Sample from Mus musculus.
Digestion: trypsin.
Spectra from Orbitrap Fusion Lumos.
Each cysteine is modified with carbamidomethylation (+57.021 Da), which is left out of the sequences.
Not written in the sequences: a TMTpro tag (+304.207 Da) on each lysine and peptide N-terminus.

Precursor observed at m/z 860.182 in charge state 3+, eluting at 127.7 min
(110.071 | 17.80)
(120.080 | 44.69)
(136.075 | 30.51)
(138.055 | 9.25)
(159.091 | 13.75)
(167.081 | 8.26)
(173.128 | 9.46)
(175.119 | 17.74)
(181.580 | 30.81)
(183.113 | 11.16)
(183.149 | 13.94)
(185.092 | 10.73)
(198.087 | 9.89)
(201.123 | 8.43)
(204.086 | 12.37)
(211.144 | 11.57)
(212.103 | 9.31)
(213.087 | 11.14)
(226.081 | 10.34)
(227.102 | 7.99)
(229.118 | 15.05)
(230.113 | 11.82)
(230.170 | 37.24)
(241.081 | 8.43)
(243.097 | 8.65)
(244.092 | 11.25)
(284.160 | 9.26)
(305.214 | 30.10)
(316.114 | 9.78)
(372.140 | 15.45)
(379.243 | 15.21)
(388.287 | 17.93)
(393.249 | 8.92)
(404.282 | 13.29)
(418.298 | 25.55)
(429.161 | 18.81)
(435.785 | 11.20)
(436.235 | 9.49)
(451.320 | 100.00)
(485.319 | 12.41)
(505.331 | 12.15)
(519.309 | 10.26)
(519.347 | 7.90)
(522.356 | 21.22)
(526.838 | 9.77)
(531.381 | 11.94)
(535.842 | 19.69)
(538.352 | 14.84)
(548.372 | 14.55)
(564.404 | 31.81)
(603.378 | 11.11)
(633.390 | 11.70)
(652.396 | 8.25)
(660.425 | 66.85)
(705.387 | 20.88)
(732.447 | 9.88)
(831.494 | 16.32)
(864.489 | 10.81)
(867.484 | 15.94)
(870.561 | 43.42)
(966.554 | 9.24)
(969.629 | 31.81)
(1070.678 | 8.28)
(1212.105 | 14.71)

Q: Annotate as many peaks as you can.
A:
m/z 305.21: intact tag
m/z 418.30: b1+
m/z 451.32: y1+
m/z 531.38: b2+
m/z 538.35: y2+
m/z 652.40: y3+
m/z 660.43: b3+
m/z 867.48: y5+
m/z 870.56: b5+
m/z 966.55: y6+
m/z 969.63: b6+
m/z 1070.68: b7+

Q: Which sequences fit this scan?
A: LLEPLVTQVTTLVNTNSK (95%)

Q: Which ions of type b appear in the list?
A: b1, b2, b3, b5, b6 and b7.

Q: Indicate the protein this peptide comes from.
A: Catenin alpha-1 (Ctnna1, P26231), residues 28 to 45.

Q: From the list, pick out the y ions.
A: y1, y2, y3, y5 and y6.